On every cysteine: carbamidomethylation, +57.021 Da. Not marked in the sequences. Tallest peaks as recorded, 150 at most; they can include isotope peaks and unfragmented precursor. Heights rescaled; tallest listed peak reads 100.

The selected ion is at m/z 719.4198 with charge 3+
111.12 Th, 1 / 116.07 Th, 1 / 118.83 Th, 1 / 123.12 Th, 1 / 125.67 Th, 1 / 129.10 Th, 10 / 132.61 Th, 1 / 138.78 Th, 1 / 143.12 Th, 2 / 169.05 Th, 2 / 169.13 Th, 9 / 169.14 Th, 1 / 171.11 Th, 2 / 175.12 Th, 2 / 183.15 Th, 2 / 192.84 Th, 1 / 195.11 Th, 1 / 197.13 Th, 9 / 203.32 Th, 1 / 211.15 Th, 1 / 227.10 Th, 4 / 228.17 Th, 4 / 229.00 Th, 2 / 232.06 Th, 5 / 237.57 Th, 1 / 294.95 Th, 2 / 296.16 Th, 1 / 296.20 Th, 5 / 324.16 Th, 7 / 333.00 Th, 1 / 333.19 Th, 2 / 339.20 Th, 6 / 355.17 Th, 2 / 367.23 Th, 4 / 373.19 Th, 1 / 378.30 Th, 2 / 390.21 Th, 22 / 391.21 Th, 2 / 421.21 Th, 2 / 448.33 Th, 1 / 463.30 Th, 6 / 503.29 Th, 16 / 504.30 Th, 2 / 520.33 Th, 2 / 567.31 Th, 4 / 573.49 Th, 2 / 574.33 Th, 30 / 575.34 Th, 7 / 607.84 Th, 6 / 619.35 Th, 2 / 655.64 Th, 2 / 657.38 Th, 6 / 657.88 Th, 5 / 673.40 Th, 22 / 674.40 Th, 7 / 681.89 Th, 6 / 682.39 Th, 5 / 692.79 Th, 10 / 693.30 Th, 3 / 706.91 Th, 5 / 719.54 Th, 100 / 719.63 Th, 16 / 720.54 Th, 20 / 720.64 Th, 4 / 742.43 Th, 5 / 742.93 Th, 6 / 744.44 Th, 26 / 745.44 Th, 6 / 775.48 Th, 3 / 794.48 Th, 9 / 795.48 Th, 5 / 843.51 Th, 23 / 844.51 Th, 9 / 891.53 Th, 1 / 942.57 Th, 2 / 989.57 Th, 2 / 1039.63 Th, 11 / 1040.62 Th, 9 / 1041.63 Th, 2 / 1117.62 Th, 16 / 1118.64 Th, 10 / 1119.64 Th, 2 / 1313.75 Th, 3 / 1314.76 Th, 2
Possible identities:
1) VKPLQVEPPEPVVAVALGASR - 0.99
Theoretical neutral mass: 2155.2365 Da | Bond coverage: 13 of 20 | Source protein: Mucosal addressin cell adhesion molecule 1 (MADCAM1, Q13477) | Location: 23-43 | Species: Homo sapiens | Neutral mass: 2155.238 Da | Order not shown by the fragments: V1-K2, P3-E7, P9-E10, A19-S20
Matched peaks: 175.12 = y1; 333.19 = y3; 390.21 = y4; 503.29 = y5; 574.33 = y6; 673.40 = y7; 744.44 = y8; 843.51 = y9; 942.57 = y10; 1039.63 = y11; 681.89 = y14²⁺; 228.17 = b2; 794.48 = b7; 891.53 = b8; 1117.62 = b10; 607.84 = b11²⁺; 1313.75 = b12; 657.38 = b12²⁺; 706.91 = b13²⁺; 742.43 = b14²⁺; 373.19 = y4-NH3; 211.15 = b2-NH3; 143.12 = VA-CO internal; 169.13 = PV-CO internal; 171.11 = VA internal; 195.11 = PP internal; 197.13 = PV internal; 227.10 = EP internal; 296.20 = PVV internal; 324.16 = EPP internal; 339.20 = PLQ internal; 367.23 = PVVA internal; 421.21 = PPEP internal; 567.31 = PLQVE internal; 391.21 = y4 13C; 504.30 = y5 13C; 575.34 = y6 13C; 657.88 = b12²⁺ 13C; 674.40 = y7 13C; 682.39 = y14²⁺ 13C; 742.93 = b14²⁺ 13C; 745.44 = y8 13C; 795.48 = b7 13C; 844.51 = y9 13C; 1040.62 = y11 13C; 1041.63 = y11 13C2

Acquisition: organism=Homo sapiens. Tandem mass spectra were obtained by HCD.